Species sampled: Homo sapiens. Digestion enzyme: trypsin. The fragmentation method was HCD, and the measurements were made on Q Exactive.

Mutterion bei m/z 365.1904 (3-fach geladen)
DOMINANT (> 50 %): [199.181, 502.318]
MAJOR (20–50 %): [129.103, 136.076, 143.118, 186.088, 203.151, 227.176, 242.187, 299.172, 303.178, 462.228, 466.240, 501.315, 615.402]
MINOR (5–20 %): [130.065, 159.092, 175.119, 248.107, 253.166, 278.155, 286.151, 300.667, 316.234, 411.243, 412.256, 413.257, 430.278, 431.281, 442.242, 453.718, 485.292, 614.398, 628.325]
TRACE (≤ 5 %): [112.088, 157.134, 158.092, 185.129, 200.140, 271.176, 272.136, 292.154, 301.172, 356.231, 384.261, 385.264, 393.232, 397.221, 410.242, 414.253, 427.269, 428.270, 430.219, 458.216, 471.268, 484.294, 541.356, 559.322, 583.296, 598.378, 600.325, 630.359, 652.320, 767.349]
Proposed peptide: (cam)-IRDWYQR 75%; or IRD(cam)WYQR 5%
Same sequence; the site is what is uncertain.
Neutral mass: 1092.549 Da
Marked peaks (best match):
ion	m/z
y6++	462.228
a1+	143.118
y2+	303.178
imm Y	136.076
y3+	466.240
b3+	442.242
y1+	175.119
y2-NH3+	286.151
imm W	159.092
y6-NH3++	453.718
b4+	628.325
y5+	767.349
y4+	652.320
int(RDW)	458.216
a4+	600.325
imm R-NH3	112.088
y1-NH3+	158.092